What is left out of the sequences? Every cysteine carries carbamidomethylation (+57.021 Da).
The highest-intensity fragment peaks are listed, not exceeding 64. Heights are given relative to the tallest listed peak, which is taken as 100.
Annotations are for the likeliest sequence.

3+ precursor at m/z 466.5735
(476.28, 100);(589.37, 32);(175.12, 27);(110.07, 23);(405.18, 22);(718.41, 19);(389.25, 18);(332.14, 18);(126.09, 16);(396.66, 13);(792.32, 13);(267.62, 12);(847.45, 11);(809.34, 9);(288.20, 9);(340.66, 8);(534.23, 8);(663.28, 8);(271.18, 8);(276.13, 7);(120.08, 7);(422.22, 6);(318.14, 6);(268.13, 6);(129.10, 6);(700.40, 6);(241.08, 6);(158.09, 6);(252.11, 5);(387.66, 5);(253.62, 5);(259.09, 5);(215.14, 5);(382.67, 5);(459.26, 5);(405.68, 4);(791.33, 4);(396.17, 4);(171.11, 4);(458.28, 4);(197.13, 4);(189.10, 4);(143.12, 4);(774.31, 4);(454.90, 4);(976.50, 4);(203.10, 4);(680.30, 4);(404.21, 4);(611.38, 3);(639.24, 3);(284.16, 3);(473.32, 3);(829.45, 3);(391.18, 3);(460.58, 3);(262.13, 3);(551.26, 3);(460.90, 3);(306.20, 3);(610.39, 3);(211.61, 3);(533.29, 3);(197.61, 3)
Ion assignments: 175.12 -> y_1+; 288.20 -> y_2+; 389.25 -> y_3+; 476.28 -> y_4+; 589.37 -> y_5+; 718.41 -> y_6+; 847.45 -> y_7+; 976.50 -> y_8+; 171.11 -> b_1+; 422.22 -> b_3+; 211.61 -> b_3++; 551.26 -> b_4+; 276.13 -> b_4++; 680.30 -> b_5+; 340.66 -> b_5++; 809.34 -> b_6+; 158.09 -> y_1-NH3+; 271.18 -> y_2-NH3+; 458.28 -> y_4-H2O+; 459.26 -> y_4-NH3+; 700.40 -> y_6-H2O+; 829.45 -> y_7-H2O+; 268.13 -> b_2-NH3+; 404.21 -> b_3-H2O+; 203.10 -> b_3-NH3++; 534.23 -> b_4-NH3+; 267.62 -> b_4-NH3++; 663.28 -> b_5-NH3+; 332.14 -> b_5-NH3++; 791.33 -> b_6-H2O+; 792.32 -> b_6-NH3+; 396.17 -> b_6-H2O++; 396.66 -> b_6-NH3++; 143.12 -> a_1+; 460.90 -> precursor-NH3+++; 197.13 -> TL-H2O internal; 215.14 -> TL internal; 241.08 -> EE-H2O internal; 252.11 -> NH internal; 259.09 -> EE internal; 110.07 -> H immonium
Potential peptides:
1) [Acetyl]-KNHEEEISTLR (confidence 0.90)
PTMs: acetylation on the N-terminus | Formula: C58H96N18O22 | Calculated mass: 1396.6947 Da | Mass error: +2.9 ppm | Bonds covered: 9 of 10 | Order not fixed by the main ion series: N2-H3

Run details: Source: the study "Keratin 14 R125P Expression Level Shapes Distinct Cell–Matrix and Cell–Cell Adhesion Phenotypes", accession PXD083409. The sample was taken from Homo sapiens. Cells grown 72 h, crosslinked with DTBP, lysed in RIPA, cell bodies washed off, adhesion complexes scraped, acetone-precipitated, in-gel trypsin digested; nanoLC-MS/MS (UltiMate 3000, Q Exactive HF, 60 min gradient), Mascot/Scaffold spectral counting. Sample conditions: material: integrin adhesion complexes from keratinocytes; time: 72 h culture; extract: DTBP-crosslinked integrin adhesion complex isolation, in-gel trypsin digestion. Digestion protease: trypsin. Acquisition instrument: Q Exactive HF.